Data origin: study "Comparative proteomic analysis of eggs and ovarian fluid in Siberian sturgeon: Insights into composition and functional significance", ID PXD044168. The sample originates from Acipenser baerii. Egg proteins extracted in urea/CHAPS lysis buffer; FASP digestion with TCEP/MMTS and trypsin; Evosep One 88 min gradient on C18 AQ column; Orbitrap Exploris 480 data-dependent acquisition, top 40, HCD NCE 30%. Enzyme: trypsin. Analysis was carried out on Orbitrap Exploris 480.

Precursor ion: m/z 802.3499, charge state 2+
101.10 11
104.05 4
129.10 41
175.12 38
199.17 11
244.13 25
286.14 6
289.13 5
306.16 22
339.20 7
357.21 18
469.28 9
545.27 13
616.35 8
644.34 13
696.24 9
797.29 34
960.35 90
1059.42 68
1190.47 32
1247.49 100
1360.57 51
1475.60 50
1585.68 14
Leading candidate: KDIGMVYTEQC(+45.99)DR
P(correct): 99%
Modifications: methylthio (MMTS) blocking on C11
Formula: C65H106N18O23S3
Theoretical neutral mass: 1602.6840 Da
Precursor error: +0.8 ppm
Intensity explained: 83%
Bond coverage: 9 of 12
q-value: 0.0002
Observed mass: 1602.685 Da
Residues the ladder does not order: E9-D12
Ion assignments:
m/z 1247.49: y10
m/z 960.35: y7
m/z 1059.42: y8
m/z 1360.57: y11
m/z 1475.60: y12
m/z 175.12: y1
m/z 797.29: y6
m/z 1190.47: y9
m/z 244.13: b2
m/z 357.21: b3
m/z 644.34: b6
m/z 545.27: b5
m/z 696.24: y5
m/z 616.35: a6
m/z 339.20: b3-H2O
m/z 286.14: int. DIG
m/z 104.05: immonium M